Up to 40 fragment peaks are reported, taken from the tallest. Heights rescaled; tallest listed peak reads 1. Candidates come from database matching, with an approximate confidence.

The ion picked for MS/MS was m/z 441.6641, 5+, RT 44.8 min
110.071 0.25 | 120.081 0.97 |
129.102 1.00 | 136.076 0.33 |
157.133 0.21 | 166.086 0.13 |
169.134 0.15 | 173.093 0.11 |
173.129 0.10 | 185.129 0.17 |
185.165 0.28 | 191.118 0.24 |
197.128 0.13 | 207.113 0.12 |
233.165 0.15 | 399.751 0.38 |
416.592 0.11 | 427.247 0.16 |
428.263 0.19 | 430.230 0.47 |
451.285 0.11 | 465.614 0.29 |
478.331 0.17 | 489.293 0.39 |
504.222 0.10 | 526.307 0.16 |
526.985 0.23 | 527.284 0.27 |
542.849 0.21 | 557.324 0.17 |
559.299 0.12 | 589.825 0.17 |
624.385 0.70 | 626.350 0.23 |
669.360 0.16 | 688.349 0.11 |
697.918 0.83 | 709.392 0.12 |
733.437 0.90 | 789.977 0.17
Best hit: KATEPVIAFYEKRGIVRKV - 90%
Mods: none; Monoisotopic mass: 2203.2841 Da; Error: +0.0 ppm; Cleavages seen: 8 of 18; Residues the ladder does not order: K1-E4, K12-V19
Fragment annotation: {"immonium F": 120.081, "immonium Y": 136.076, "int. IA-CO": 157.133, "int. PV-CO": 169.134, "int. AT": 173.093, "int. IA": 185.129, "int. PV": 197.128, "y10+++": 416.592, "b4": 430.230, "y11+++": 465.614, "y8++": 478.331, "y12+++": 489.293, "y13+++": 526.985, "b5": 527.284, "y9++": 542.849, "y10++": 624.385, "b6": 626.350, "y11++": 697.918, "y12++": 733.437, "y13++": 789.977}

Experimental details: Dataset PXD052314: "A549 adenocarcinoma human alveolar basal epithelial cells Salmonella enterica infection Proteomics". Species listed for the study: Escherichia coli and Homo sapiens. Keep in mind that nobody digested this sample with a protease before measuring it. The instrument in this experiment was Orbitrap Exploris 480; ions were fragmented by HCD.